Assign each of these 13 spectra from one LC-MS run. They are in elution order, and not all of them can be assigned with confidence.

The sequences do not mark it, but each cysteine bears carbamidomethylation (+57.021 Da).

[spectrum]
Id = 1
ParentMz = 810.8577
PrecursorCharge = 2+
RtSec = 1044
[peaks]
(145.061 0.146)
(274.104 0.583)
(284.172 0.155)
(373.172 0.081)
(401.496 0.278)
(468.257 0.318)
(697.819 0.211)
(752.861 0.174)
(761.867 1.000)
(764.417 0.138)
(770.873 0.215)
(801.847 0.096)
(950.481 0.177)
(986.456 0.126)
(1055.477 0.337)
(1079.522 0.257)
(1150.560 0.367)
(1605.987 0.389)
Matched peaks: 284.172: y2 | 468.257: y4 | 145.061: b2 | 274.104: b3 | 373.172: b4 | 986.456: b10 | 764.417: y7-H3PO4 | 950.481: y9-H3PO4 | 1079.522: y10-H3PO4 | 1150.560: y11-H3PO4 | 1055.477: b11-H3PO4 | 761.867: parent-H3PO4^2 | 801.847: parent-H2O^2
Proposed peptide: SGEVAEGEARS[Phospho]PSHK
Confidence in the match: highly likely, 95%
Alternative assignments: SGEVAEGEARSPS[Phospho]HK (less likely, 5%)
Elemental formula: C62H102N21O28P | Theoretical neutral mass: 1619.6941 Da | Explained intensity: 75% | Residues the ladder does not order: S1-G2, A5-R10, P12-S13, H14-K15

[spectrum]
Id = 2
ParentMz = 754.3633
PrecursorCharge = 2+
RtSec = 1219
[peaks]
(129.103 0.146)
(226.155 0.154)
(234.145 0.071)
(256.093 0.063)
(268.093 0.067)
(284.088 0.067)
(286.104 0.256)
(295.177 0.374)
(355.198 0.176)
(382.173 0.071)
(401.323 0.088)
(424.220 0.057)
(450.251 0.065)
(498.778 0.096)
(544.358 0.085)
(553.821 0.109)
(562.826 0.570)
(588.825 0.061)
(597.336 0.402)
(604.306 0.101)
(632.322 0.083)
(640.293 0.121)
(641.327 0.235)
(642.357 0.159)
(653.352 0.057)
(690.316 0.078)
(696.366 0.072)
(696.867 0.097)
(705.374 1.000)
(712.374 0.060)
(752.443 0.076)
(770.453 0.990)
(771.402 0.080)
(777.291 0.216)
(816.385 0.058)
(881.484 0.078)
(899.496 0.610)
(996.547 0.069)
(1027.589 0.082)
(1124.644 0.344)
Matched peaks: 544.358: y4 | 770.453: y6 | 899.496: y7 | 450.251: y7^2 | 1027.589: y8 | 1124.644: y9 | 562.826: y9^2 | 129.103: y1-H2O | 752.443: y6-H2O | 881.484: y7-H2O | 553.821: y9-H2O^2 | 597.336: y10-H3PO4^2 | 286.104: b3-H3PO4 | 640.293: b6-H3PO4 | 632.322: b11-H3PO4^2 | 705.374: parent-H3PO4^2 | 226.155: PK internal | 355.198: PKE internal
Proposed peptide: SES[Phospho]PKEPEQLRK
Confidence in the match: almost certain, 99%
Elemental formula: C60H103N18O25P | Theoretical neutral mass: 1506.7079 Da | Explained intensity: 70% | Residues the ladder does not order: S1-S3, P7-E8, Q9-K12

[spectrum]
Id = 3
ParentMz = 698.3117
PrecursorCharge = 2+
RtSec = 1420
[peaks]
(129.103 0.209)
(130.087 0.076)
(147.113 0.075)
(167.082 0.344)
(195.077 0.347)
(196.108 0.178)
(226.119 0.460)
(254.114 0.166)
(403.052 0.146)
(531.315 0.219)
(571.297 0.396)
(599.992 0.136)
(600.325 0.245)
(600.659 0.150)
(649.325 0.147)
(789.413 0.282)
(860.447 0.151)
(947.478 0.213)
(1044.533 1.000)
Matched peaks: 147.113: y1 | 531.315: y5 | 789.413: y8 | 860.447: y9 | 947.478: y10 | 1044.533: y11 | 571.297: y12^2 | 129.103: y1-H2O | 130.087: y1-NH3 | 254.114: b3-H3PO4 | 649.325: parent-H3PO4^2
Proposed peptide: SS[Phospho]PPSAGNSPSSLK
Confidence in the match: highly likely, 85%
Alternative assignments: S[Phospho]SPPSAGNSPSSLK (less likely, 10%)
Elemental formula: C54H91N16O25P | Theoretical neutral mass: 1394.6079 Da | Explained intensity: 59% | Residues the ladder does not order: S1-S2, G7-S9, P10-L13

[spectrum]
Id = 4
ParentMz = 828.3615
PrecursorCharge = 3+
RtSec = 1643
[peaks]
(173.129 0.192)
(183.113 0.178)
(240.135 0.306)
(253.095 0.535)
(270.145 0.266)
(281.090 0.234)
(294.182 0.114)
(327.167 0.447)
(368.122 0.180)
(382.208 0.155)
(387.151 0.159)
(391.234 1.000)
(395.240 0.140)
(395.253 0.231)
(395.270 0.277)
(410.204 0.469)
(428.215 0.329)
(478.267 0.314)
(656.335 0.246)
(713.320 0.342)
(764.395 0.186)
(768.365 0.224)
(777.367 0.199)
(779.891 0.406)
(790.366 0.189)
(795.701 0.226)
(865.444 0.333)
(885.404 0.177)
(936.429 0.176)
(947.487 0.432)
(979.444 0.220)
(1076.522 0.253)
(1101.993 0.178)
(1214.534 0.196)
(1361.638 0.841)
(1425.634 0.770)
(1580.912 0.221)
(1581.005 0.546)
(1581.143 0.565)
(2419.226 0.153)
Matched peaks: 294.182: y2 | 391.234: y3 | 478.267: y4 | 764.395: y7 | 865.444: y8 | 1214.534: y11 | 1425.634: y13 | 713.320: y13^2 | 777.367: y14^2 | 885.404: y16^2 | 979.444: y18^2 | 1101.993: y21^2 | 281.090: b2 | 368.122: b3 | 1361.638: y13-CH4SO | 768.365: y14-H2O^2 | 183.113: b2-H3PO4 | 270.145: b3-H3PO4 | 327.167: b4-H3PO4 | 428.215: b5-H3PO4 | 253.095: a2 | 795.701: parent-H3PO4^3
Proposed peptide: S[Phospho]ISGTSTSEKPNSM[Oxidation]DTANTSPFK
Confidence in the match: almost certain, 99%
Elemental formula: C98H160N27O44PS | Theoretical neutral mass: 2482.0571 Da | Explained intensity: 59% | Residues the ladder does not order: S1-I2, G4-T5, S6-T7, S8-E9, P11-N12, S13-D15, A17-T19, F22-K23

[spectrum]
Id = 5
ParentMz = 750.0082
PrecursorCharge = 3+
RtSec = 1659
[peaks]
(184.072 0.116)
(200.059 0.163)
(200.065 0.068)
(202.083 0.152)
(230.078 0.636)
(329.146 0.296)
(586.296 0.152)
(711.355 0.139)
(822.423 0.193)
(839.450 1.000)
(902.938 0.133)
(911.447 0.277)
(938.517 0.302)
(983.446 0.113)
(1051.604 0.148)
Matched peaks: 586.296: y6 | 839.450: y8 | 938.517: y9 | 1051.604: y10 | 230.078: b2 | 329.146: b3 | 822.423: y8-NH3 | 911.447: y19-H3PO4^2 | 202.083: a2
Proposed peptide: NDVGGGGSES[Phospho]QELVPRPGGNNK
Confidence in the match: about even, 45%
Alternative assignments: NDVGGGGS[Phospho]ESQELVPRPGGNNK (about even, 45%)

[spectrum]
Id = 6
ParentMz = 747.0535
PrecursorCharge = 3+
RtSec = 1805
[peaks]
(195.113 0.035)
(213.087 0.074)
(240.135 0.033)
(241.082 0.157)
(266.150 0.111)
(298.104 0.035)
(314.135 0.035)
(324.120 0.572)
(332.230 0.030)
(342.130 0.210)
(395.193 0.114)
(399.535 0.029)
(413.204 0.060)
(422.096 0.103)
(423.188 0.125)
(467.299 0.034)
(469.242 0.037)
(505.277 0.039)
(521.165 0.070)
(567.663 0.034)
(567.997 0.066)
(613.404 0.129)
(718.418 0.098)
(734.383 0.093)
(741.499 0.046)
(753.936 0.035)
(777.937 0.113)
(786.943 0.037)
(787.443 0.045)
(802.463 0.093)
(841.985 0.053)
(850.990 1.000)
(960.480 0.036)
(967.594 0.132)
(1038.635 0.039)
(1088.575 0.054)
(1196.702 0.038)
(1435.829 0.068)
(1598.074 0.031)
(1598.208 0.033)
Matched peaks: 332.230: y3 | 613.404: y6 | 741.499: y7 | 967.594: y9 | 1038.635: y10 | 1196.702: y12 | 1435.829: y15 | 718.418: y15^2 | 753.936: y16^2 | 802.463: y17^2 | 850.990: y18^2 | 841.985: y18-H2O^2 | 241.082: b2-H3PO4 | 342.130: b3-H3PO4 | 422.096: b3-H2O | 521.165: b4-H2O | 195.113: PP internal | 240.135: APA internal | 266.150: PPA internal | 467.299: PLAGK internal | 469.242: PAASAA internal | 505.277: PPAPAA internal
Proposed peptide: [Acetyl]-S[Phospho]ETVPPAPAASAAPEKPLAGKK
Confidence in the match: almost certain, 98%
Elemental formula: C96H160N25O34P | Theoretical neutral mass: 2238.1297 Da | Explained intensity: 62% | Residues the ladder does not order: S1-V4, P8-A10, S11-A12, P14-E15, P17-A19, G20-K22

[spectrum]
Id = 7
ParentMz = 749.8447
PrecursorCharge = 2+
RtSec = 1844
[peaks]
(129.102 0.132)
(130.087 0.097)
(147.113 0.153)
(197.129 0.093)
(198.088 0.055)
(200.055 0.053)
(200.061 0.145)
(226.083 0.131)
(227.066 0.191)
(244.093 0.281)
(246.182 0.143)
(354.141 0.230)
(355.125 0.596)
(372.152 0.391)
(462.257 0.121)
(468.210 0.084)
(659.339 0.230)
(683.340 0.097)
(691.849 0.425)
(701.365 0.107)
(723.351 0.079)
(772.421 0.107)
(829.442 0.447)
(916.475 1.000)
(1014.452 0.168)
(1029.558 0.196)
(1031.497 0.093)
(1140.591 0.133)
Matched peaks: 147.113: y1 | 246.182: y2 | 462.257: y4 | 1014.452: y9 | 244.093: b2 | 372.152: b3 | 129.102: y1-H2O | 130.087: y1-NH3 | 659.339: y6-H3PO4 | 772.421: y7-H3PO4 | 829.442: y8-H3PO4 | 916.475: y9-H3PO4 | 1029.558: y10-H3PO4 | 226.083: b2-H2O | 227.066: b2-NH3 | 354.141: b3-H2O | 355.125: b3-NH3 | 468.210: b4-NH3
Proposed peptide: QDQISGLS[Phospho]QSEVK
Confidence in the match: highly likely, 95%
Elemental formula: C58H100N17O27P | Theoretical neutral mass: 1497.6712 Da | Explained intensity: 79% | Residues the ladder does not order: Q1-D2, S5-Q9, S10-E11

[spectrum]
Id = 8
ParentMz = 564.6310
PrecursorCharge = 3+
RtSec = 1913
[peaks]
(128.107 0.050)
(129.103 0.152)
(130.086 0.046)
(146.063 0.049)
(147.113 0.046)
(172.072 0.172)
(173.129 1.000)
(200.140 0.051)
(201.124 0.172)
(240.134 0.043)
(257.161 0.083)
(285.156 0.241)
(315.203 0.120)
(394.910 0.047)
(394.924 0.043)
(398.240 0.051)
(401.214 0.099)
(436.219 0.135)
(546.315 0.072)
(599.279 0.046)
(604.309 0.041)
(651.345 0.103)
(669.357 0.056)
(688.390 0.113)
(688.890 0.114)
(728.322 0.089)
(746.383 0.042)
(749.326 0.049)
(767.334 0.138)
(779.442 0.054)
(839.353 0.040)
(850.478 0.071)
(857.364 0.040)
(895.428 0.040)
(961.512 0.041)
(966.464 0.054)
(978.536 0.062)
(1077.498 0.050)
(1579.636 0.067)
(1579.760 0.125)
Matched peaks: 147.113: y1 | 315.203: y3 | 767.334: y7 | 895.428: y8 | 966.464: y9 | 604.309: y11^2 | 746.383: y14^2 | 201.124: b2 | 129.103: y1-H2O | 130.086: y1-NH3 | 200.140: y2-H2O | 669.357: y7-H3PO4 | 749.326: y7-H2O | 1077.498: y10-NH3 | 240.134: b3-H2O | 779.442: b8-H2O | 173.129: a2 | 172.072: GN internal | 285.156: LGN internal | 398.240: LGNI internal
Proposed peptide: SLGNILQAKPTSS[Phospho]PAK
Confidence in the match: more likely than not, 75%
Alternative assignments: SLGNILQAKPTS[Phospho]SPAK (less likely, 20%)

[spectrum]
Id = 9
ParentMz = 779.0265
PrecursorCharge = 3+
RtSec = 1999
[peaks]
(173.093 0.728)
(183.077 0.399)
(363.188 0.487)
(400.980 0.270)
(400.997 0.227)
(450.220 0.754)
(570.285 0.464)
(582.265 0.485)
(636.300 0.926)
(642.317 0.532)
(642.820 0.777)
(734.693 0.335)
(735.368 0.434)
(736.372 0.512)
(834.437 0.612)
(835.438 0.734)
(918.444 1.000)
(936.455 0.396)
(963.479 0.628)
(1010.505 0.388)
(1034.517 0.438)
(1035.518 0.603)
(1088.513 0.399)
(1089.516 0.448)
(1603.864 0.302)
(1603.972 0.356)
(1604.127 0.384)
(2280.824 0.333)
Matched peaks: 363.188: y3 | 450.220: y4 | 636.300: y5 | 735.368: y6 | 834.437: y7 | 963.479: y8 | 1034.517: y9 | 936.455: b10 | 183.077: b2-H2O | 582.265: b6-H2O | 918.444: b10-H2O | 173.093: a2
Proposed peptide: EAEGGRPPAATS[Phospho]PAEVVWSSEK
Confidence in the match: more likely than not, 80%
Alternative assignments: EAEGGRPPAAT[Phospho]SPAEVVWSSEK (less likely, 10%)

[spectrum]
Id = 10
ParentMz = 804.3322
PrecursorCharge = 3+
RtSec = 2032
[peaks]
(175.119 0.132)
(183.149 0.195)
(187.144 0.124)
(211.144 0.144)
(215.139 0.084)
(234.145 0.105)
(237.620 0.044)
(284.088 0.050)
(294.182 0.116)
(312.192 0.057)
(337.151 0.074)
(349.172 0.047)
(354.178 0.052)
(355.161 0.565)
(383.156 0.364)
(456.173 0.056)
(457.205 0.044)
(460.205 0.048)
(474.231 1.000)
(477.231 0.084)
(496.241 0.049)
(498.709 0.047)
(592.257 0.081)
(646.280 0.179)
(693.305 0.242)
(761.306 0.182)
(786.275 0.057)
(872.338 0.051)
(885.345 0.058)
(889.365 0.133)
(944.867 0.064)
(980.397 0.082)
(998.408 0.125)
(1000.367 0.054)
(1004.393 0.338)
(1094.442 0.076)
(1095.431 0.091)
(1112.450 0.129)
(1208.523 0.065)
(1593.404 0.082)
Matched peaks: 175.119: y1 | 474.231: y4 | 237.620: y4^2 | 646.280: y6 | 761.306: y7 | 889.365: y8 | 1004.393: y9 | 215.139: b2 | 312.192: b3 | 457.205: y4-NH3 | 872.338: y8-NH3 | 944.867: y17-H3PO4^2 | 294.182: b3-H2O | 187.144: a2 | 183.149: PL-CO internal | 211.144: PL internal | 456.173: PEDN internal
Proposed peptide: LTPLPEDNS[Phospho]M[Oxidation]NVDQDGDPSDR
Confidence in the match: highly likely, 90%
Elemental formula: C93H148N27O44PS | Theoretical neutral mass: 2409.9632 Da | Explained intensity: 53% | Residues the ladder does not order: L1-T2, L4-V12, G16-D17, P18-D20

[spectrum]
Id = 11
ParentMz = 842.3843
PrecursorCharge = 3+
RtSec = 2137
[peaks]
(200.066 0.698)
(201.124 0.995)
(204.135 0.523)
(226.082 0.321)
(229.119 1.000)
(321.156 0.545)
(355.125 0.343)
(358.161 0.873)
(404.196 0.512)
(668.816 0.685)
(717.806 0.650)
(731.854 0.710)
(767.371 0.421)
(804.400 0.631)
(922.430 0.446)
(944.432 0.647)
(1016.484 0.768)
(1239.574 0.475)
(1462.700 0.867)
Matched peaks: 404.196: y3 | 1462.700: y13 | 731.854: y13^2 | 767.371: y14^2 | 229.119: b2 | 358.161: b3 | 201.124: a2
Proposed peptide: DLELPS[Phospho]QEAPSFQGTESPKPCK
Confidence in the match: about even, 60%

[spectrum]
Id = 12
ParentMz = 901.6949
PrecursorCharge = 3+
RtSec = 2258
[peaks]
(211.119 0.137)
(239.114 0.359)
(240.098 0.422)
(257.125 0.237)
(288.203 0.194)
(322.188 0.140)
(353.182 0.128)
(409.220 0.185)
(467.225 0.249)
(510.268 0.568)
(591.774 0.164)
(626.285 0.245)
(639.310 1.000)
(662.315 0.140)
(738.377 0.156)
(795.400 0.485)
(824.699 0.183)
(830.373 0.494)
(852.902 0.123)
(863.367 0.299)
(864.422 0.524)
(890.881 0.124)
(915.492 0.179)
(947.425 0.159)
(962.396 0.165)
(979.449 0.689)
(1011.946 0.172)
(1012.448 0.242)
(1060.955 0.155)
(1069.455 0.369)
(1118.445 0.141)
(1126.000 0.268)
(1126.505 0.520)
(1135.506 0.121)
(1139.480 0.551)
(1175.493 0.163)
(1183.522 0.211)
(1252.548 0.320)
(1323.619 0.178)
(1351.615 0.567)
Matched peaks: 322.188: y2 | 409.220: y3 | 510.268: y4 | 639.310: y5 | 738.377: y6 | 795.400: y7 | 962.396: y8 | 257.125: b2 | 864.422: y8-H3PO4 | 979.449: y9-H3PO4 | 1139.480: y10-H3PO4 | 1118.445: y19-H3PO4^2 | 239.114: b2-H2O | 240.098: b2-NH3 | 353.182: b3-NH3 | 467.225: b4-H2O | 591.774: b10-H3PO4^2
Proposed peptide: QQIDELRDS[Phospho]DSVCDS[Phospho]GVETSFR
Confidence in the match: about even, 60%
Alternative assignments: QQIDELRDSDS[Phospho]VCDS[Phospho]GVETSFR (about even, 40%)

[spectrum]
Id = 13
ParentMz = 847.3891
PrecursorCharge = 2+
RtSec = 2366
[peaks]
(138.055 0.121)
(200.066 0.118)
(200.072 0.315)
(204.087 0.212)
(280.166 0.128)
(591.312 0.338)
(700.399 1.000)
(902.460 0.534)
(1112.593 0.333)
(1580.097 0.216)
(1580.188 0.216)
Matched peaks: 700.399: y6 | 902.460: y8 | 1112.593: y10 | 591.312: y11-H3PO4^2
Proposed peptide: TEPSS[Phospho]PLSDPSDIIR
Confidence in the match: more likely than not, 80%
Alternative assignments: TEPS[Phospho]SPLSDPSDIIR (less likely, 5%)

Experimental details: Source species: Homo sapiens. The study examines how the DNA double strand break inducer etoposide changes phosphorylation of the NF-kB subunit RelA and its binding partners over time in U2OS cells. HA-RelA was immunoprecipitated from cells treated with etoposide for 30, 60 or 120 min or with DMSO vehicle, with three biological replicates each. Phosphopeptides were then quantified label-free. HA-RelA U2OS lysates; anti-HA magnetic bead IP, RapiGest elution, trypsin digestion, TiO2 phosphopeptide enrichment; nanoLC C18 80 min gradient on Q Exactive HF, DDA top 10. Conditions of this sample: strain: U2OS; material: cells; genotype: stable HA-RelA expression; treatment: etoposide; dose: 50 µM; time: 120 min; medium: DMEM with 10% FBS; extract: anti-HA RelA immunoprecipitation, TiO2 phosphopeptide enrichment. Proteins were subjected to digestion with trypsin. Fragmentation by HCD; spectra measured on Q Exactive HF.